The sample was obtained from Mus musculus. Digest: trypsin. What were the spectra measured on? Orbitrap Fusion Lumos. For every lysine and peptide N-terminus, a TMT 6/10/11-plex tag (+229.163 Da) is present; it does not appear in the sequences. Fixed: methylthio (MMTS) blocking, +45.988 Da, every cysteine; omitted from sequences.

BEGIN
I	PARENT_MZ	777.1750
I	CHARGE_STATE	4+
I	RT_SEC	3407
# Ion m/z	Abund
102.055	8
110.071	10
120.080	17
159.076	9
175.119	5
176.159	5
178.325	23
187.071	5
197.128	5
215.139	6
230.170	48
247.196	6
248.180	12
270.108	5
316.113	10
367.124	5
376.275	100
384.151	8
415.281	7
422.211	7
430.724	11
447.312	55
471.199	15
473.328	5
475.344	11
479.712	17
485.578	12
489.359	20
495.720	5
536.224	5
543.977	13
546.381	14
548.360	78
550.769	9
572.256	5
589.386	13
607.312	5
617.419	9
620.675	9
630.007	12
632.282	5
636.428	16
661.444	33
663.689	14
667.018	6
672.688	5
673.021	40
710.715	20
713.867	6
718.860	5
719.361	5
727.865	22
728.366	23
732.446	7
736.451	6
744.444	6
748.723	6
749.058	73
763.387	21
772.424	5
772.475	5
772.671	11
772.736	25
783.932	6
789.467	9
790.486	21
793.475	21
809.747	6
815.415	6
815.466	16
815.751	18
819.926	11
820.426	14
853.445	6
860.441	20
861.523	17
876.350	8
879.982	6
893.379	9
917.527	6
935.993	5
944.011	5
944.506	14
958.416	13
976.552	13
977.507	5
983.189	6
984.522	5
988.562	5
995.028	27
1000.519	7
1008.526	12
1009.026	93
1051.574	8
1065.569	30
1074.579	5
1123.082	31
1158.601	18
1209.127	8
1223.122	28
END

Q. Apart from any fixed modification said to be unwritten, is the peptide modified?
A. Yes. On the peptide: deamidation on N15.

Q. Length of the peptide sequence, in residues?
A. Its length is 21 residues.

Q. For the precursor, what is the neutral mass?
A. By the relation M = (m/z − 1.00728) × 4, M is 3104.671 Da.

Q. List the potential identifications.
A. IKEVTERAEDEEEIN(+0.98)AELTAK (high, 99%)

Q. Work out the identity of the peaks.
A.
376.275,y1
447.312,y2
548.360,y3
661.444,y4
790.486,y5
861.523,y6
976.552,y7
415.281,b3^2
815.466,b10^2
543.977,b10^3
879.982,b11^2
944.506,b12^2
630.007,b12^3
1009.026,b13^2
673.021,b13^3
1065.569,b14^2
710.715,b14^3
1123.082,b15^2
749.058,b15^3
1158.601,b16^2
772.736,b16^3
1223.122,b17^2
815.751,b17^3
853.445,b18^3
772.475,y5-18
935.993,b12-17^2
1000.519,b13-17^2
772.671,parent-18^4
159.076,int(N(+0.98)A-28)
187.071,int(N(+0.98)A)
197.128,int(LT-18)
215.139,int(LT)
316.113,int(AED)
102.055,immonium E
230.170,intact tag

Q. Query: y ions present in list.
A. y1, y2, y3, y4, y5, y6 and y7.

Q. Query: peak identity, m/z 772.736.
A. m/z 772.736 represents b16^3, namely the first 16 residues (IKEVTERAEDEEEINA), charge 3+.

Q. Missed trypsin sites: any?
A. Missed cleavage count: 2; located after K2 and R7.